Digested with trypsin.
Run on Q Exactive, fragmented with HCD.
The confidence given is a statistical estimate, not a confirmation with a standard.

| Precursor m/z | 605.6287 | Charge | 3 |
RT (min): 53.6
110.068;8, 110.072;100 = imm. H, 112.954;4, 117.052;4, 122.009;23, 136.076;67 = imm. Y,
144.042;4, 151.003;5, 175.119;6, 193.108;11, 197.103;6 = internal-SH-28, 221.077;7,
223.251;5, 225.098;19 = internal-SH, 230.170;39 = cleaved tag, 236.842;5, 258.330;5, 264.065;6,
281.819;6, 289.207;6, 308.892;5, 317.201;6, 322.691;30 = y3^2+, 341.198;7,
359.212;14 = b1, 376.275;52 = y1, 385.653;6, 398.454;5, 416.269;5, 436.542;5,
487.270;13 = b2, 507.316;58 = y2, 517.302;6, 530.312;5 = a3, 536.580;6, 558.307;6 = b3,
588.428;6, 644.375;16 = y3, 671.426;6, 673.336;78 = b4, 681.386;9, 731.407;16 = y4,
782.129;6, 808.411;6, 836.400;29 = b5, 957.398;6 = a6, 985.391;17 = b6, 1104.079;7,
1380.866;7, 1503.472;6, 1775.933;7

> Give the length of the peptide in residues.
Residues: 11.

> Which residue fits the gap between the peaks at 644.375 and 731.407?
The two peaks differ by 87.032; this matches serine (S), residue mass 87.032.

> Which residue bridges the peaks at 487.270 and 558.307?
Measured gap 71.037 versus residue mass 71.037: a match to alanine (A).

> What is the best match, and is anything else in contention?
1) [TMT6plex]-EQADYC[Methylthio]VSHMK[TMT6plex] (99%)

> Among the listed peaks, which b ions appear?
b1, b2, b3, b4, b5 and b6.

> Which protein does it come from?
Spectrin alpha chain, non-erythrocytic 1 (SPTAN1, G1T346), residues 2505 to 2515.

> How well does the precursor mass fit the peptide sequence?
Theory gives m/z 605.6262; the error is then +4.2 ppm.

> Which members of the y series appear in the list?
y1, y2, y3 and y4.